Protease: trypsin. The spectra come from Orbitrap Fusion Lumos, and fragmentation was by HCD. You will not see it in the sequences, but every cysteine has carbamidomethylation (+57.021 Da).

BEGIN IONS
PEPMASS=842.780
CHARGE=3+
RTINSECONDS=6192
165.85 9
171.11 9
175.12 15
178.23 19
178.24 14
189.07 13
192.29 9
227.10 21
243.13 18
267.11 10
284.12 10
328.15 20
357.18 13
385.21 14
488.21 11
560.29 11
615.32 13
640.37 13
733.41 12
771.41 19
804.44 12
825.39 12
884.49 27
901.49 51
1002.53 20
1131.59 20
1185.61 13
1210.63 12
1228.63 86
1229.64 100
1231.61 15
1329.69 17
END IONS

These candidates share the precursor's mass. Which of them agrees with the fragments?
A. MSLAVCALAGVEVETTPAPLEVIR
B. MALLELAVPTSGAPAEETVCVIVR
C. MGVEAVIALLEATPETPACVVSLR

C - MGVEAVIALLEATPETPACVVSLR.

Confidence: confident, 99%
Ions assigned:
- y1, 175.12
- y6, 733.41
- y7, 804.44
- y8, 901.49
- y9, 1002.53
- y10, 1131.59
- y11, 1228.63
- y12, 1329.69
- b2, 189.07
- b5, 488.21
- b8, 771.41
- b9, 884.49
- y11-H2O, 1210.63
- int. AV, 171.11
- int. PE, 227.10
- int. LE, 243.13
- int. TPE, 328.15
- int. GVEA, 357.18
- y11 iso1, 1229.64